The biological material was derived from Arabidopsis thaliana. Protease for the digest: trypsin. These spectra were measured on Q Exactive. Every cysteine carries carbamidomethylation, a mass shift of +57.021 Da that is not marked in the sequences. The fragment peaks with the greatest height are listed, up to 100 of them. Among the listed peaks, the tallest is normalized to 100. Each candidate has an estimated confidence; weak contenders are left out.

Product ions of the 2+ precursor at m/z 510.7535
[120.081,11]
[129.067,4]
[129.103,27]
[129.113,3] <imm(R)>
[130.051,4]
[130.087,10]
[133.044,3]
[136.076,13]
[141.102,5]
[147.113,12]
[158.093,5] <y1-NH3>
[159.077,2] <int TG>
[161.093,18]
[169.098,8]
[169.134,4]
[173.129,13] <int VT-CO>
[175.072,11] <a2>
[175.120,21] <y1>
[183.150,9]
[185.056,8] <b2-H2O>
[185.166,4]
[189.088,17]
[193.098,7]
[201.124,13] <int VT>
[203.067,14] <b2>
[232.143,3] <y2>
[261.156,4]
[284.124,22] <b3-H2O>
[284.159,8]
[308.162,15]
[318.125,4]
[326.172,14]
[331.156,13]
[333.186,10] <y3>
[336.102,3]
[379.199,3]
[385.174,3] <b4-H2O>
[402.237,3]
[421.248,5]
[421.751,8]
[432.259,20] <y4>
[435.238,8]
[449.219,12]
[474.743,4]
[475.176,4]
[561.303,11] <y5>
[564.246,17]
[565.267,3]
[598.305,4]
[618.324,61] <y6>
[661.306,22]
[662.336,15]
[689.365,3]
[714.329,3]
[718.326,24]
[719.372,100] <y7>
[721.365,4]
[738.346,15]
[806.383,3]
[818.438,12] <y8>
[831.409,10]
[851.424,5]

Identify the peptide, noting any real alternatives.
DSVTGEVTGR
Assignment confidence: 99%
Lower-ranked matches: none close

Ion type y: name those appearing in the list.
y1, y2, y3, y4, y5, y6, y7 and y8.

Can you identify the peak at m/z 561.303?
m/z 561.303 is y5: the last 5 residues (EVTGR), charge 1+.

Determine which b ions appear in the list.
b2.

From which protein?
Oleoyl-acyl carrier protein thioesterase 1, chloroplastic (FATA, Q42561), residues 182 to 191; the same sequence is also encoded elsewhere (other genes: 3).